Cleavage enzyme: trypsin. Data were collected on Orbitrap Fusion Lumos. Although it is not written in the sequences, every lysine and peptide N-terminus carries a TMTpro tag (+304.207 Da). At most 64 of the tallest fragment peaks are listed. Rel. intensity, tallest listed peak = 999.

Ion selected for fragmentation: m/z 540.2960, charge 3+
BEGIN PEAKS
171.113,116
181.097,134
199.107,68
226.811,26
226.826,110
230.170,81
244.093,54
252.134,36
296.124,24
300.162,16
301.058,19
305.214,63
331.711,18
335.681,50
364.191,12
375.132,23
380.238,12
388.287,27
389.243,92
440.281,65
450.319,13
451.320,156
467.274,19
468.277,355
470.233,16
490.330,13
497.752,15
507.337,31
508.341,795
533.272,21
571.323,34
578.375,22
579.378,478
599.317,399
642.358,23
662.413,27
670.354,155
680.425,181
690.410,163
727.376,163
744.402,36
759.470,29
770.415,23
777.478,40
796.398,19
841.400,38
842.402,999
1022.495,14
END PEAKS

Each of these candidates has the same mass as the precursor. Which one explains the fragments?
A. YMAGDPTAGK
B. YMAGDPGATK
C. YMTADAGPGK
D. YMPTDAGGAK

Answer: A
Matches (b and y ions) = 11 for A, 9 for B, 6 for C and 4 for D.

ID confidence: 99%
Interpreted peaks:
int(PT-CO)	171.113
int(PT-H2O)	181.097
int(PT)	199.107
int(AGD)	244.093
tag ion	305.214
y4-H2O++	331.711
int(MAGD)	375.132
y5-H2O++	380.238
y5++	389.243
a1	440.281
y1	451.320
b1	468.277
y2-H2O	490.330
y2	508.341
a2	571.323
y3	579.378
b2	599.317
a3	642.358
y4-H2O	662.413
b3	670.354
y4	680.425
b4	727.376
y5-H2O	759.470
y5	777.478
b5	842.402
b7-H2O	1022.495